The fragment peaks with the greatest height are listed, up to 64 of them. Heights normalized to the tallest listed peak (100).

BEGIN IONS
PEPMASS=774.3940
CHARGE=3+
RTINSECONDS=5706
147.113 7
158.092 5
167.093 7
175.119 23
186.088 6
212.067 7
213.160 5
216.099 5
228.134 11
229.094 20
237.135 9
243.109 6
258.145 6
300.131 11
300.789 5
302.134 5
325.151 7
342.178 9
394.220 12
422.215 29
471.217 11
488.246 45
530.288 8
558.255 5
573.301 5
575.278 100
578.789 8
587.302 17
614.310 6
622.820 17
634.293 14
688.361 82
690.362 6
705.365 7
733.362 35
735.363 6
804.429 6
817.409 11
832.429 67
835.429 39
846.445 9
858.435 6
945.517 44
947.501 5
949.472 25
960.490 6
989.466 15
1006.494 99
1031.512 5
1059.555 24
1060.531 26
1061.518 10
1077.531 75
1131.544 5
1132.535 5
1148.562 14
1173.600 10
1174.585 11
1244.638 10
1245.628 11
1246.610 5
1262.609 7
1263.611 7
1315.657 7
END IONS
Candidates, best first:
* VAGH[+57.0215]PDVVINNAAGNFISPSER (prob. 60%)
* [+57.0215]-VAGHPDVVINNAAGNFISPSER (prob. 10%)
Matched peaks, taking the likeliest candidate: y1-NH3 at 158.092, y1 at 175.119, NA internal at 186.088, VI internal at 213.160, b3 at 228.134, NN internal at 229.094, AGN internal at 243.109, NNA internal at 300.131, INN internal at 342.178, a4 at 394.220, b4 at 422.215, y4-NH3 at 471.217, y4 at 488.246, b10^2 at 530.288, y5-NH3 at 558.255, y5 at 575.278, b11-NH3^2 at 578.789, b11^2 at 587.302, b12-NH3^2 at 614.310, b12^2 at 622.820, b6 at 634.293, y6 at 688.361, a7 at 705.365, b7 at 733.362, b15-NH3^2 at 735.363, b16^2 at 817.409, b8 at 832.429, y7 at 835.429, b9 at 945.517, y8 at 949.472, y9-NH3 at 989.466, y9 at 1006.494, b10 at 1059.555, y10 at 1077.531, y11-NH3 at 1131.544, y11 at 1148.562, b11 at 1173.600, b12 at 1244.638, y12 at 1262.609, y12+i at 1263.611

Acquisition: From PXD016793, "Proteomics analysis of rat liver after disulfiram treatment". Derived from Rattus norvegicus. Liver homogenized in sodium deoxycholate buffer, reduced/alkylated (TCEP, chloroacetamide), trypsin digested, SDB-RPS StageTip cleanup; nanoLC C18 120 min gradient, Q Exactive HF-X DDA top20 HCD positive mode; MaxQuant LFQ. The sample: strain: Sprague-Dawley; material: liver; treatment: none (standard diet alone); dose: 0 mg/kg body weight; medium: standard diet; time: 12 weeks. The protein sample was treated with trypsin for digestion. Fragmentation technique: HCD.